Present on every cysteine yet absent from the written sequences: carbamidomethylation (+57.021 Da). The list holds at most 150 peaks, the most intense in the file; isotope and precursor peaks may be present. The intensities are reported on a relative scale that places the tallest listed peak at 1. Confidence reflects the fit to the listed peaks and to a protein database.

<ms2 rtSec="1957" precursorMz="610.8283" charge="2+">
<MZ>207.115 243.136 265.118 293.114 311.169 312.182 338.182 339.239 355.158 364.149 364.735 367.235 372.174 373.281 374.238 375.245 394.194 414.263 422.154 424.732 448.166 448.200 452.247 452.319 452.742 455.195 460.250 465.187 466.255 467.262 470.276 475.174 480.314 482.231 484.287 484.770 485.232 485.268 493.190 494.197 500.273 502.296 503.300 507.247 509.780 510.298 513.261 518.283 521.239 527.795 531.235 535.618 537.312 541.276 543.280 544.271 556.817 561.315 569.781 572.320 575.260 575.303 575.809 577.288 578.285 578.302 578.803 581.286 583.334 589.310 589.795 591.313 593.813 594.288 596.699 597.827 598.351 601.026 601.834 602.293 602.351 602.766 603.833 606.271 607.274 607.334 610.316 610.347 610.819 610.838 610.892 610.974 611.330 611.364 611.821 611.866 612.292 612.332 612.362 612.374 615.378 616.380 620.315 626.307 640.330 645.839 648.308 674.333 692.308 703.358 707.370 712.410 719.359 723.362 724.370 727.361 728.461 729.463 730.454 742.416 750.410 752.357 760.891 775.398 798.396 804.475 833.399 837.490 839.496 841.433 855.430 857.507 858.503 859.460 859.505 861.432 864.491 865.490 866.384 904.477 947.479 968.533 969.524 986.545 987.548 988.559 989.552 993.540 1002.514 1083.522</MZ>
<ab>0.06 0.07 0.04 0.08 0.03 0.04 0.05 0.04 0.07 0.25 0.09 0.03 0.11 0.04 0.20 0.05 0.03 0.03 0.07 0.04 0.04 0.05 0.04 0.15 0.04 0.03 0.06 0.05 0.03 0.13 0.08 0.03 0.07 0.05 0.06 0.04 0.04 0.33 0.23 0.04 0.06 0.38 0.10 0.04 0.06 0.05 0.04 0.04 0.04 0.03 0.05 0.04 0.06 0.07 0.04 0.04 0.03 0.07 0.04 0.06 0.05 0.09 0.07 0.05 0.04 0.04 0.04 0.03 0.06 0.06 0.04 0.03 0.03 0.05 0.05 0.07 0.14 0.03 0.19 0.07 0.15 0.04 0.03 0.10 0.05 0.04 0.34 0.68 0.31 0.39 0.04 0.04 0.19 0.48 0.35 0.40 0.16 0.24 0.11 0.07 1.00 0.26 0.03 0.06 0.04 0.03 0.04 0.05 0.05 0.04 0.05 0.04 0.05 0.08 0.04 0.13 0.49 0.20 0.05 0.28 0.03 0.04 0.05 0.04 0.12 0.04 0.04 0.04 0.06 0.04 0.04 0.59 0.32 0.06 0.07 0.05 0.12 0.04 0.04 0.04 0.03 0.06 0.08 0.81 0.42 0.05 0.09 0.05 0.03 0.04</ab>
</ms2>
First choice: AYEEILQNIK
How sure: secure
Modified residues: none
Elemental formula: C55H89N13O18
Mass error: -2.3 ppm
Intensity explained: 43%
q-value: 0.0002
Residues whose order the peaks leave open: N8-K10
Ions assigned: 207.115 a2, 265.118 YE-CO internal, 293.114 YE internal, 364.149 b3, 364.735 y6++, 372.174 EEI internal, 374.238 y3, 422.154 YEE internal, 475.174 b4-H2O, 484.287 y4-H2O, 484.770 y8-H2O++, 485.268 y4-NH3, 493.190 b4, 494.197 b4 isotope, 502.296 y4, 503.300 y4 isotope, 575.303 y9++, 575.809 y9++ isotope, 598.351 y5-NH3, 606.271 b5, 607.274 b5 isotope, 615.378 y5, 616.380 y5 isotope, 719.359 b6, 728.461 y6, 729.463 y6 isotope, 839.496 y7-H2O, 857.507 y7, 858.503 y7 isotope, 859.505 y7 2nd isotope, 968.533 y8-H2O, 969.524 y8-NH3, 986.545 y8, 987.548 y8 isotope, 988.559 y8 2nd isotope

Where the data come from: organism=Flavobacterium sp. F52. Protease for the digest: trypsin. The instrument used was Orbitrap Fusion.